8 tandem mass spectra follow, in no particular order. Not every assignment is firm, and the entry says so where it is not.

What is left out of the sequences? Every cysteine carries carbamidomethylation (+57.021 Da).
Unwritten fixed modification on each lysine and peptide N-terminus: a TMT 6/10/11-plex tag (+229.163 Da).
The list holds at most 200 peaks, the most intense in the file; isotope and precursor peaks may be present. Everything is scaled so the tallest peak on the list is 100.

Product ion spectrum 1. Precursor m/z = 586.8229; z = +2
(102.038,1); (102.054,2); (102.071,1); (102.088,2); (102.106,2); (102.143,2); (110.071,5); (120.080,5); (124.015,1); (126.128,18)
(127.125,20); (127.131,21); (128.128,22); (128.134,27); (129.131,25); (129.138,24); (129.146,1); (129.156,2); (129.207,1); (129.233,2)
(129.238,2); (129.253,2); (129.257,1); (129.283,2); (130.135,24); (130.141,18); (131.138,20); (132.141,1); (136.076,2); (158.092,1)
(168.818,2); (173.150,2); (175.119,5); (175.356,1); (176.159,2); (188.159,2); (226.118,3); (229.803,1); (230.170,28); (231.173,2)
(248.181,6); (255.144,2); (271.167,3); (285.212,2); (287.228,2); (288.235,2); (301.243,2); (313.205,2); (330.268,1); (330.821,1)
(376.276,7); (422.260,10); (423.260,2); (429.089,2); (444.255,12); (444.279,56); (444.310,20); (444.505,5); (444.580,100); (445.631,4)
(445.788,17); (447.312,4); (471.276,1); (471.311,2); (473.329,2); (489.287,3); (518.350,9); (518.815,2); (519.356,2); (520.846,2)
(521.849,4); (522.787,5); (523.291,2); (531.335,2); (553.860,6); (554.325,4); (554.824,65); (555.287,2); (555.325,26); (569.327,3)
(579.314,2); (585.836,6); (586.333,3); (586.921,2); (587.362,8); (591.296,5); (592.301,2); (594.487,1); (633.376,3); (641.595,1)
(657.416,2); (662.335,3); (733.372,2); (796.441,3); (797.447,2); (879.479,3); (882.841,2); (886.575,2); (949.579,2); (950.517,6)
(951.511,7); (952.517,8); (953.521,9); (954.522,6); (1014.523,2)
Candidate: not identified

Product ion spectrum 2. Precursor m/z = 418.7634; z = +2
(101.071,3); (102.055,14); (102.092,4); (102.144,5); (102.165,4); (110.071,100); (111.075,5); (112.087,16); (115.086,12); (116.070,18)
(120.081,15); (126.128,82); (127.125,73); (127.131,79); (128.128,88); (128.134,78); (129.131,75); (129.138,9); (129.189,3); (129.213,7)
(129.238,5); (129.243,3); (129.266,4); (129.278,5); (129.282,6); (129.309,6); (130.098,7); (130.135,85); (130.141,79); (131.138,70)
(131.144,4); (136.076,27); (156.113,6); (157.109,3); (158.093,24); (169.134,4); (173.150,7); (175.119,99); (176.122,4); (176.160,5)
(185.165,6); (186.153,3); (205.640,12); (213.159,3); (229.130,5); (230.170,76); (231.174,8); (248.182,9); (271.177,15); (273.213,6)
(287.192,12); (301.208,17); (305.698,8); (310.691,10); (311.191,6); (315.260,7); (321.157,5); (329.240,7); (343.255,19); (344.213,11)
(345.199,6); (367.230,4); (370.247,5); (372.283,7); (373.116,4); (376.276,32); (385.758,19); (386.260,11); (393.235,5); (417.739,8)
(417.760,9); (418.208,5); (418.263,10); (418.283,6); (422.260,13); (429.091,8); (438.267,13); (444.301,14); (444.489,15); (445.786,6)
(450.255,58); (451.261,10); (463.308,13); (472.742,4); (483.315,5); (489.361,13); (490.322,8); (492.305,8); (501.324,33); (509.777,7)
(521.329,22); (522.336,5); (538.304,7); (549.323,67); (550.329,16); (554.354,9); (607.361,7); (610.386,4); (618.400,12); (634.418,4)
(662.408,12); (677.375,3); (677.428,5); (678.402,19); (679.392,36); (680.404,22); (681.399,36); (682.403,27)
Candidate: no reliable match

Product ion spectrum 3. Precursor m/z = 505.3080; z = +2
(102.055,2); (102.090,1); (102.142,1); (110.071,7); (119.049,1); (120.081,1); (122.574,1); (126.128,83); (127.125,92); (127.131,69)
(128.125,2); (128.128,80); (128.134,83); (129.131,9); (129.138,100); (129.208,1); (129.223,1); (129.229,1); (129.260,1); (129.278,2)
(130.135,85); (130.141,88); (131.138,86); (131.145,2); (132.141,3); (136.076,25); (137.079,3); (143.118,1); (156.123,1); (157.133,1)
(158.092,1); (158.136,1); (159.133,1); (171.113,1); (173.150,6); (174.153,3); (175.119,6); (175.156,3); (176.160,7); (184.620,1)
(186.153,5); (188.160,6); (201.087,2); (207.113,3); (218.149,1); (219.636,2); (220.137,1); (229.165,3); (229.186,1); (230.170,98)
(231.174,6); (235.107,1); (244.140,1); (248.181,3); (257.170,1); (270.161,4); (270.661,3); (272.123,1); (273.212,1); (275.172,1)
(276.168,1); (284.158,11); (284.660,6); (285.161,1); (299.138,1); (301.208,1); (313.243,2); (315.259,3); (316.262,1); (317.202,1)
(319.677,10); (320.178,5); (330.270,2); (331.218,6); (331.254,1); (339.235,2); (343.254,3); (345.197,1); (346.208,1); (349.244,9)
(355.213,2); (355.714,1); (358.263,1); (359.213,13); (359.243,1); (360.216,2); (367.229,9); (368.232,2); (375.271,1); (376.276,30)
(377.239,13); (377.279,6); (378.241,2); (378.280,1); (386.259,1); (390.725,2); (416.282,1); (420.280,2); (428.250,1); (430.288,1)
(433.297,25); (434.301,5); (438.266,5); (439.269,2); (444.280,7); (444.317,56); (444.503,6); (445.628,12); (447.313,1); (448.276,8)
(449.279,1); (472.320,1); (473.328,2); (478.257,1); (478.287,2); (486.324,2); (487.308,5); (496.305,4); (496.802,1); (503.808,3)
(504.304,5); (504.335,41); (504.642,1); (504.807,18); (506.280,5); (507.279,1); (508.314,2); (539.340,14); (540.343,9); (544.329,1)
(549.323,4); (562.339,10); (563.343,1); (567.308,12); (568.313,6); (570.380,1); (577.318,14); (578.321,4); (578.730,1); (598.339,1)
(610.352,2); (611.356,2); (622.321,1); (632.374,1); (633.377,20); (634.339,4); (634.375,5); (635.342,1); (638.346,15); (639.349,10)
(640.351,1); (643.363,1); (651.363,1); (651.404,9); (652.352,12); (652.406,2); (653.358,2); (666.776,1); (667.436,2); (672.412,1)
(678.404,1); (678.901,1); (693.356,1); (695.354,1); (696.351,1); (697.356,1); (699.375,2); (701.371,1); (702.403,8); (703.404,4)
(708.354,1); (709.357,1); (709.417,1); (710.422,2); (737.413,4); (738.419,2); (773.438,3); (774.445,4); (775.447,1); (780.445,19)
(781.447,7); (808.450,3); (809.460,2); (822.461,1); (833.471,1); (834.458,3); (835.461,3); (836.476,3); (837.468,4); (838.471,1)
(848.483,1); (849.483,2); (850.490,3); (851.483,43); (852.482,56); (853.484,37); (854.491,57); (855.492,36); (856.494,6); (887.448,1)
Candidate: no confident match

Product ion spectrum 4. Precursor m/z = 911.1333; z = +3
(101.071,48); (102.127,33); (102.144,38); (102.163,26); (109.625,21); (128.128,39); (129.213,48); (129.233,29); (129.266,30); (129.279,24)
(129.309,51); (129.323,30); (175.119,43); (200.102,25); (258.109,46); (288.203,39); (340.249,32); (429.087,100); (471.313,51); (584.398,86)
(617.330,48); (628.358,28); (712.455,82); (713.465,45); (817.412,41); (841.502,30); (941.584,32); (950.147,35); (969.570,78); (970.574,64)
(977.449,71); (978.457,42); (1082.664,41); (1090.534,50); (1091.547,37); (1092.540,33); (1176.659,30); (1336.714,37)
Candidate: no peptide assigned

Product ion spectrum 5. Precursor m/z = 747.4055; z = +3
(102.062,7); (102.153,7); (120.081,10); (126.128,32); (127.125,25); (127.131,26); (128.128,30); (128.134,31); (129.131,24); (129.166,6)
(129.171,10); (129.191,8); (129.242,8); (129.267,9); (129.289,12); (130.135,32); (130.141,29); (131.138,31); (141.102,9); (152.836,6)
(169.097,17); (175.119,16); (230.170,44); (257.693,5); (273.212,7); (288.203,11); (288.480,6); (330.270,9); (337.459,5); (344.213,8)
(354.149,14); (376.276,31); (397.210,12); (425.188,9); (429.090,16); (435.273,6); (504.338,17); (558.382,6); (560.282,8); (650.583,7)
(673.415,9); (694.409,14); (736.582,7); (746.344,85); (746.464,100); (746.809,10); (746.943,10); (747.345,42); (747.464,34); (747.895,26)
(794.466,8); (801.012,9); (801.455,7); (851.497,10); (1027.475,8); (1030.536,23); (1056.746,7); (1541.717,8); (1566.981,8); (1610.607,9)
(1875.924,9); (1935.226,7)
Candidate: unassigned

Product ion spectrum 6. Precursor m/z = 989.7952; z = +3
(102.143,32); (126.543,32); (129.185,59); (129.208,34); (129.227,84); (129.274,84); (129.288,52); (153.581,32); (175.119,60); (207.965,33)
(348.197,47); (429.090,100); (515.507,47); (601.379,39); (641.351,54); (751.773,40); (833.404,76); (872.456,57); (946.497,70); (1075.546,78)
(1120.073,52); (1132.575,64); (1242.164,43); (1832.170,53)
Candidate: TYFFSAESSEEQEAWIQAMGEAAR (confidence 90%)
Residues the ladder does not order: T1-F3, F4-A6, S8-A14, W15-I16, Q17-A23
What each peak is: 175.119 = y1, 641.351 = b3, 833.404 = y8, 946.497 = b6, 1075.546 = b7, 1132.575 = y10

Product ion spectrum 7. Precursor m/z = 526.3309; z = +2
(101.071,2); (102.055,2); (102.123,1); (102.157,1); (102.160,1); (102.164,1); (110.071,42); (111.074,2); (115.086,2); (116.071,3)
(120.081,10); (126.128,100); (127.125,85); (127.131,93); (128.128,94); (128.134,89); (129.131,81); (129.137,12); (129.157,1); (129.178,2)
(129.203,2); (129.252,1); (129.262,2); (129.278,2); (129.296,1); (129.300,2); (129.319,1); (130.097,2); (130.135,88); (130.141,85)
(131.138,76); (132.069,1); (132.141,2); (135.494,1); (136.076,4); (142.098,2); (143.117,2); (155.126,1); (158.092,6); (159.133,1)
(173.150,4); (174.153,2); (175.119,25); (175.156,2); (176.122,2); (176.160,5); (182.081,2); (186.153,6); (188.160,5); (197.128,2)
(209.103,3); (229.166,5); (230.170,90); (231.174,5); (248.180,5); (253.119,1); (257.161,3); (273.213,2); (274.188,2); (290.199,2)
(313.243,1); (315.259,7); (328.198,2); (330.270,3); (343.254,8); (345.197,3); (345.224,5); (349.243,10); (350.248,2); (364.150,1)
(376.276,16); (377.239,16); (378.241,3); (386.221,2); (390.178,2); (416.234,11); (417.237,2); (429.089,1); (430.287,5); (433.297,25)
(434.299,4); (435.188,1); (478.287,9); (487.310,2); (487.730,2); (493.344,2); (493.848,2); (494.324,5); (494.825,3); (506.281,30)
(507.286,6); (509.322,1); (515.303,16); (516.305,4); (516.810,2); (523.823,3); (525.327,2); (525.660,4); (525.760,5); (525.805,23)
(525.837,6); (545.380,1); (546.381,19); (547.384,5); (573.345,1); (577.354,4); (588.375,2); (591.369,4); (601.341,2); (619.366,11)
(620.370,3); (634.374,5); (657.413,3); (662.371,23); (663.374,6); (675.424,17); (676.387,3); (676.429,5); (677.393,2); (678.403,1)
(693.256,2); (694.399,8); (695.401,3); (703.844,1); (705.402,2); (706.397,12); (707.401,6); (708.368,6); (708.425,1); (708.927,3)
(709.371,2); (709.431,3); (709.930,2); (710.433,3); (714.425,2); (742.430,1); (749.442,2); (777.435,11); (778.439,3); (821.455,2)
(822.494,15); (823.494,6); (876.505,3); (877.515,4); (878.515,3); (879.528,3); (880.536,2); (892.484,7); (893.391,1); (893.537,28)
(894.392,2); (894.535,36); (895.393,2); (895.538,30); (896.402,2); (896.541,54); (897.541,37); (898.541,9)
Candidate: none found

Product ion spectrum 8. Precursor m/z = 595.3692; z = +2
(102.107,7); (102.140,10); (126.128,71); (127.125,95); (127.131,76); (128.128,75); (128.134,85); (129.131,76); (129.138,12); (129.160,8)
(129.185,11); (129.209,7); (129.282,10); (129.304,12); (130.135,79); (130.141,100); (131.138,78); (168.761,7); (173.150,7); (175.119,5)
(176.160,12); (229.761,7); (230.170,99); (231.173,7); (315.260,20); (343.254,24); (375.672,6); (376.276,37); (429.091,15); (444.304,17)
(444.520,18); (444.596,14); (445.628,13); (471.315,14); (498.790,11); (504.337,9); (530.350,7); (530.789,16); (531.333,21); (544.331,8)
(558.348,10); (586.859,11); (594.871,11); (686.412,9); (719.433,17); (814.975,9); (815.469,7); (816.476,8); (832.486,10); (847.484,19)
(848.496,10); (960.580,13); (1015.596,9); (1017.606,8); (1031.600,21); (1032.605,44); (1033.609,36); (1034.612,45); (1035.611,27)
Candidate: unassigned

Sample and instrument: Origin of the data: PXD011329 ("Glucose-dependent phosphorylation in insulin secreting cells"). This sample is of Rattus norvegicus origin. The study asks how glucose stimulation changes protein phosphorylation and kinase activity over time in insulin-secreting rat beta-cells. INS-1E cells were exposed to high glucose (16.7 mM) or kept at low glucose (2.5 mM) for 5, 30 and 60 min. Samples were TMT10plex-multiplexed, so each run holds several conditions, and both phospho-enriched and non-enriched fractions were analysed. The sample was digested using trypsin. Mass spectrometer used: LTQ Orbitrap Elite.